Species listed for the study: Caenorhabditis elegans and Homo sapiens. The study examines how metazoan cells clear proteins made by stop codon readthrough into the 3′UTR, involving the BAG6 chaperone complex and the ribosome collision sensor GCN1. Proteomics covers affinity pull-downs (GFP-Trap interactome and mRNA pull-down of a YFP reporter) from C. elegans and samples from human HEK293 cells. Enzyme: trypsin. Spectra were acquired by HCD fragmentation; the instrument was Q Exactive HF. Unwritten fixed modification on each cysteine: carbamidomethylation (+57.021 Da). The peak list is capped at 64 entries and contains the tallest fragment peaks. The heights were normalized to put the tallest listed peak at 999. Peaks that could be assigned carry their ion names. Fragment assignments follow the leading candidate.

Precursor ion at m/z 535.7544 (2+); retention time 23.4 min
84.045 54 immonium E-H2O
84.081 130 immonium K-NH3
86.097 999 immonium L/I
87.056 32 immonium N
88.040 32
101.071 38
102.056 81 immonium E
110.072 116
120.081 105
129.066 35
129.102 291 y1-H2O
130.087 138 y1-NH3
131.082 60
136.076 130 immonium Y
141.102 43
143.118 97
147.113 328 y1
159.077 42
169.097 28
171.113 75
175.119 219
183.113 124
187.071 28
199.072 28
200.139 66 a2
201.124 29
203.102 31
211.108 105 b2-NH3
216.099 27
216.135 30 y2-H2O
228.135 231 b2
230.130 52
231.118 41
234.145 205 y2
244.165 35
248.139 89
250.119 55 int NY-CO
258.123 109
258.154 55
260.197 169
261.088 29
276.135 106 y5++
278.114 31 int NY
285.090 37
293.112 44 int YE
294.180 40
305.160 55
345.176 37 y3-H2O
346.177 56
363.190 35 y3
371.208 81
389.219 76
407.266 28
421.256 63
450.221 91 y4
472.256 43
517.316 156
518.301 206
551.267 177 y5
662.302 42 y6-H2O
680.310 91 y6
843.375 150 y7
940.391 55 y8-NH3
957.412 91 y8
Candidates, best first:
1) INYETSESK - 99%
Error: +1.4 ppm | Share of listed intensity explained: 60% | Cleavages seen: 8 of 8 | From protein: U1 small nuclear ribonucleoprotein 70 kDa (rnp-7, Q09584) | Location: 111-119